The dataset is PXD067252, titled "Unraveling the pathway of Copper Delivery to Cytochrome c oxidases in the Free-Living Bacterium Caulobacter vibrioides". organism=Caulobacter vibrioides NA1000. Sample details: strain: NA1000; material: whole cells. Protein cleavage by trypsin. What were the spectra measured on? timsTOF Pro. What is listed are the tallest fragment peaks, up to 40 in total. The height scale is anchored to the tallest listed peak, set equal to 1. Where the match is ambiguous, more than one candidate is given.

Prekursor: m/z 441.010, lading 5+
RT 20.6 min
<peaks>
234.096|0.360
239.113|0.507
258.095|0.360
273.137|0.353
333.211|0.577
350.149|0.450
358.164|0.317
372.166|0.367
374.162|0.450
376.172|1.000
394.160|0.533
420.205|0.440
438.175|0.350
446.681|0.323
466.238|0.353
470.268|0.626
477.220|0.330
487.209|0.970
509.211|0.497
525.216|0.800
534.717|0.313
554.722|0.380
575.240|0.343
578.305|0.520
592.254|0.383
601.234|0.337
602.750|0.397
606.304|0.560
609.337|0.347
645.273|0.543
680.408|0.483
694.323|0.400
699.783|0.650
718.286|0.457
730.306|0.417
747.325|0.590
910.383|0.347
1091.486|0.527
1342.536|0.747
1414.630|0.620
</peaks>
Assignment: SETHHAGGDAYHGGSGPLHVSK
Conf.: 60%
Not ruled out: something unlisted 40%
Interpreted peaks:
<peaks>
234.096|0.360 <n/a>
239.113|0.507 <n/a>
258.095|0.360 <n/a>
273.137|0.353 <n/a>
333.211|0.577 <y3>
350.149|0.450 <n/a>
358.164|0.317 <n/a>
372.166|0.367 <n/a>
374.162|0.450 <n/a>
376.172|1.000 <n/a>
394.160|0.533 <n/a>
420.205|0.440 <n/a>
438.175|0.350 <n/a>
446.681|0.323 <b9(2+)>
466.238|0.353 <n/a>
470.268|0.626 <y4>
477.220|0.330 <n/a>
487.209|0.970 <n/a>
509.211|0.497 <n/a>
525.216|0.800 <n/a>
534.717|0.313 <n/a>
554.722|0.380 <b11-H2O(2+)>
575.240|0.343 <n/a>
578.305|0.520 <n/a>
592.254|0.383 <b5>
601.234|0.337 <n/a>
602.750|0.397 <n/a>
606.304|0.560 <n/a>
609.337|0.347 <n/a>
645.273|0.543 <b6-H2O>
680.408|0.483 <y6>
694.323|0.400 <n/a>
699.783|0.650 <n/a>
718.286|0.457 <n/a>
730.306|0.417 <n/a>
747.325|0.590 <n/a>
910.383|0.347 <n/a>
1091.486|0.527 <n/a>
1342.536|0.747 <n/a>
1414.630|0.620 <n/a>
</peaks>